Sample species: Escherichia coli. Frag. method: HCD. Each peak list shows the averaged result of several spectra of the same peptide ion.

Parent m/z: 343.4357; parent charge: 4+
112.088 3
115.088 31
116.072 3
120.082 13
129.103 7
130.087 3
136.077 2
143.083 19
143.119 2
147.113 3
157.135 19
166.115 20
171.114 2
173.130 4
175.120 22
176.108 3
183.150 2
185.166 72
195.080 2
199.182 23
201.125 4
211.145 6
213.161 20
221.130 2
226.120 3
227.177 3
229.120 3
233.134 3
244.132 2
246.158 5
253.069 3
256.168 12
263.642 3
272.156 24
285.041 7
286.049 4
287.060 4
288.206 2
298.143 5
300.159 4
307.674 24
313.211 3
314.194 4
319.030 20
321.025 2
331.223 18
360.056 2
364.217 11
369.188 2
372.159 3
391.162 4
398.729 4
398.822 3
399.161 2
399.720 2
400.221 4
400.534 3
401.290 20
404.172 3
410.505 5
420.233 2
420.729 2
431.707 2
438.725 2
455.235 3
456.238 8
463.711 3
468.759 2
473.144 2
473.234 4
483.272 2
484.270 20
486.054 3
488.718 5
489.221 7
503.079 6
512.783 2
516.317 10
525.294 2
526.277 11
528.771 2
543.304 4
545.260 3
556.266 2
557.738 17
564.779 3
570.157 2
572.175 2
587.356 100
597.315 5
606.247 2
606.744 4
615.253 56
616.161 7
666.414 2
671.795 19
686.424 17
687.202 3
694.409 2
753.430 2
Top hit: AALIDC(cam)LAPDRR (almost certain)
Modifications: carbamidomethylation on C6
Share of listed intensity explained: 25%
Peak annotations:
115.088,a2
307.674,y5²⁺
272.156,y4²⁺
175.120,y1
166.115,y2²⁺
143.083,b2
331.223,y2
256.168,b3
526.277,y4-NH3
364.217,y6²⁺
597.315,y5-NH3
543.304,y4
314.194,y2-NH3
263.642,y4-NH3²⁺
313.211,y2-H2O
112.088,Imm-R-NH3
369.188,PDR internal
525.294,y4-H2O